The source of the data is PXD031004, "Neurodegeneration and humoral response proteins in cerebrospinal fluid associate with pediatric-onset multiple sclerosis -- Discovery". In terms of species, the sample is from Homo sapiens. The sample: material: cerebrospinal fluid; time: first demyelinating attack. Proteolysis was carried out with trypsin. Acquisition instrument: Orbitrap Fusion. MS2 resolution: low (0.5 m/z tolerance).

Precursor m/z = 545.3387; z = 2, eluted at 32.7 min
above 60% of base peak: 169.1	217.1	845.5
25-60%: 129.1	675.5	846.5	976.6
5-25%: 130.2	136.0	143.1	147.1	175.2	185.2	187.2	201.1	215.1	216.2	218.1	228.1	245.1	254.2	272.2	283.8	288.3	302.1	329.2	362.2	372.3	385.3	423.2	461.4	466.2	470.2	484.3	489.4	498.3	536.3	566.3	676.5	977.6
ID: IMGITLVSKK
Match probability: 99%
Close rivals: n/a
Elemental formula: C49H92N12O13S
Calculated mass: 1088.6628 Da
Precursor error: +0.1 ppm
Share of listed intensity explained: 59%
Bonds covered: 7 of 9
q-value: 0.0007
Protein: Lymphatic vessel endothelial hyaluronic acid receptor 1 (LYVE1, Q9Y5Y7)
Taxon: Homo sapiens
Peak assignments:
- 217.1: a2
- 845.5: y8
- 129.1: y1-H2O
- 675.5: y6
- 846.5: y8 13C
- 976.6: y9
- 302.1: b3
- 245.1: b2
- 362.2: y3
- 147.1: y1
- 676.5: y6 13C
- 977.6: y9 13C
- 461.4: y4
- 498.3: b5-H2O
- 228.1: b2-NH3
- 536.3: p-H2O^2